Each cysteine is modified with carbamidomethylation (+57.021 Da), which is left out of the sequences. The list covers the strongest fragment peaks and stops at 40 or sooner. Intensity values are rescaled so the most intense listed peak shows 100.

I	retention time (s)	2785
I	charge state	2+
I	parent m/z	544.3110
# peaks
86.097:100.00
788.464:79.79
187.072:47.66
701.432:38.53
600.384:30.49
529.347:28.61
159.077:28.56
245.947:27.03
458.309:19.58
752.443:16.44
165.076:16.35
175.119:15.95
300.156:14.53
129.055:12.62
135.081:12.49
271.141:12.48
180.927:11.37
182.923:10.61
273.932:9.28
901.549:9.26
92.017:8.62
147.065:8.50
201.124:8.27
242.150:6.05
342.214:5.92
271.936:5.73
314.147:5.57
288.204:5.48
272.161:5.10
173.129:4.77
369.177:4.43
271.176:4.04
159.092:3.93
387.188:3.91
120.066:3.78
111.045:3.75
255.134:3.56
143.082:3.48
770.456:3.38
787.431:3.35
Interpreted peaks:
L/I immonium 86.10
internal AA 143.08
a2 159.08
internal LS-CO 173.13
y1 175.12
b2 187.07
internal LS 201.12
internal AGI 242.15
y2-NH3 271.18
a3 272.16
y2 288.20
b3 300.16
y7-H2O²⁺ 342.21
b4-H2O 369.18
b4 387.19
y4 458.31
y5 529.35
y6 600.38
y7 701.43
y8-H2O 770.46
y8 788.46
y9 901.55
Proposed peptide: DALSTAAGILR
Assignment confidence: 99%
Could also be: none
Chemical formula: C46H82N14O16
Theoretical neutral mass: 1086.6033 Da
Error: +3.8 ppm
Cleavages seen: 8 of 10
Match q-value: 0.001
From protein: DNA-directed RNA polymerase subunit alpha (rpoA, A0A0S4KU95)
Residues whose order the peaks leave open: D1-A2, G8-I9

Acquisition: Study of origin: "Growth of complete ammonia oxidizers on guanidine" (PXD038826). The sample derives from Candidatus Nitrospira inopinata. Protease used: trypsin. Fragment spectra were generated by HCD and measured on Q Exactive HF.